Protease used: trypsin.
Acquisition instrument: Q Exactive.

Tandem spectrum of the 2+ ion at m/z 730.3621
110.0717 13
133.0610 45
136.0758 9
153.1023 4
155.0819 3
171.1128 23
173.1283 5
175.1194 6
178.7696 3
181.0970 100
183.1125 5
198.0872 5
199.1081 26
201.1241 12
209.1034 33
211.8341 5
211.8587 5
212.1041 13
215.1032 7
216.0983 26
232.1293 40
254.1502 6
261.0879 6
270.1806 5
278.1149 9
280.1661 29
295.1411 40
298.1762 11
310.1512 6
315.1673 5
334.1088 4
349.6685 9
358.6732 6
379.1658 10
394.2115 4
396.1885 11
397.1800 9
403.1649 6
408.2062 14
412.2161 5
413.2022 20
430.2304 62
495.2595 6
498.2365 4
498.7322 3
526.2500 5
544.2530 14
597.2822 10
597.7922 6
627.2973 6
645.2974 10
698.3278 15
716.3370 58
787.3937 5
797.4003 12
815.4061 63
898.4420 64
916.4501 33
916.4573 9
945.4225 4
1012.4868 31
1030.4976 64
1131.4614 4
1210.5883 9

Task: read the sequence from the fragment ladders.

Precursor m/z 730.3621 at 2+ works out to 1458.710 Da neutral mass.

The y series is read from the C-terminus and starts from water plus a proton (19.018):
y1 133.0610: +114.0432 = N
y2 232.1293: +99.0683 = V
y4 430.2304: +198.1011 = possibly P + T (order not shown)
From the end of the y ladder to the whole peptide (MH+): 1029.49 = a gap, left open

Take a proton (1.007) as the start and read the b series from the N-terminus:
b2 209.1034: +208.0961 = possibly A + H (order not shown)
b3 310.1512: +101.0478 = T
b4 397.1800: +87.0288 = S
b5 544.2530: +147.0730 = F
b6 645.2974: +101.0444 = T
b7 716.3370: +71.0396 = A
b8 815.4061: +99.0691 = V
b9 916.4501: +101.0440 = T
b10 1030.4976: +114.0475 = N

Combined: <208.0961>TSFTAVTN<198.1011>VN. These steps give only the mass of each gap.

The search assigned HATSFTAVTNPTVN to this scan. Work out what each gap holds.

Gap 208.0961 -> HA (208.096)
Gap 198.1011 -> PT (198.100)
Total: 1458.710 Da calculated, 1458.710 Da from the precursor.

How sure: near certain, 99%
Peak assignments: [(110.07, "Imm-H"), (133.06, "y_1"), (171.11, "internal AV"), (173.13, "internal VT-CO"), (181.10, "internal PT-H2O"), (183.11, "internal VT-H2O"), (198.09, "internal TN-H2O"), (199.11, "internal PT"), (201.12, "internal VT"), (209.10, "b_2"), (212.10, "internal NP"), (215.10, "y_2-NH3"), (216.10, "internal TN"), (232.13, "y_2"), (280.17, "internal PTV-H2O"), (298.18, "internal PTV"), (310.15, "b_3"), (315.17, "y_3-H2O"), (349.67, "b_7-H2O++"), (358.67, "b_7++"), (397.18, "b_4"), (408.21, "b_8++"), (412.22, "y_4-H2O"), (413.20, "y_4-NH3"), (430.23, "y_4"), (544.25, "b_5"), (645.30, "b_6"), (698.33, "b_7-H2O"), (716.34, "b_7"), (797.40, "b_8-H2O"), (815.41, "b_8"), (898.44, "b_9-H2O"), (916.45, "b_9"), (1012.49, "b_10-H2O"), (1030.50, "b_10"), (1210.59, "b_12-H2O")]